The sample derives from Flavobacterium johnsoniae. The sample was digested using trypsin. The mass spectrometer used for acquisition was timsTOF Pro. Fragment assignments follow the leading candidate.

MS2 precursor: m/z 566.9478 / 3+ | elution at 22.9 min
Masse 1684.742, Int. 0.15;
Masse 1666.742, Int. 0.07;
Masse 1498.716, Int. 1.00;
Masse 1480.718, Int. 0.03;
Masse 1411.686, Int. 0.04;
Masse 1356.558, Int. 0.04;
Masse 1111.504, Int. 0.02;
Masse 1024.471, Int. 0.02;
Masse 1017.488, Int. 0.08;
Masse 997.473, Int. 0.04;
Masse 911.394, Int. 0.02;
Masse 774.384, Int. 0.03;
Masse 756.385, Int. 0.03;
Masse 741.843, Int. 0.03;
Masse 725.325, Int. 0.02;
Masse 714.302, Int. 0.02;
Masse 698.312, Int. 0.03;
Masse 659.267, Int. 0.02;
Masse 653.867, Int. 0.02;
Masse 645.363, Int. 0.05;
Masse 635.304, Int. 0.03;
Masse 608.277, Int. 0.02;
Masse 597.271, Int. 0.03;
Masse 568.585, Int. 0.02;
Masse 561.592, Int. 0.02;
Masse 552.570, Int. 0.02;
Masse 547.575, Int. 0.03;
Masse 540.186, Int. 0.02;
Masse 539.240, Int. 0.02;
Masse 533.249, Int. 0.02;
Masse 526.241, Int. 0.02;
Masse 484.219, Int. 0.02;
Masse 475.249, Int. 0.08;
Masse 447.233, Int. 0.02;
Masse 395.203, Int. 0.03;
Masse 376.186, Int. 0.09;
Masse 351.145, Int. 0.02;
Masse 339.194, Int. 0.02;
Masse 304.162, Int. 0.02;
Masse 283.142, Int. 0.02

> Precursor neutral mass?
Result 1697.822 Da; calc: (m/z − 1.00728) × 3.

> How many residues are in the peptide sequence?
17 residues.

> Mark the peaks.
y15+ (1498.72), y4+ (376.19), y10+ (1017.49), y5+ (475.25), y7+ (645.36), y14+ (1411.69), y15-H2O+ (1480.72), y8+ (774.38), y8-H2O+ (756.39), int(GSHL) (395.20), b11+ (1111.50)

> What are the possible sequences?
SISGSHLDQEGIVGGDK 0.99

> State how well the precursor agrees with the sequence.
Compared with the calculated m/z (566.9480), the error amounts to -0.3 ppm.

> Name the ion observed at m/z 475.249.
That peak, m/z 475.249, is y5+: the last 5 residues (VGGDK), charge 1+.

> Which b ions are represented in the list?
b11.

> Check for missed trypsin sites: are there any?
It has none.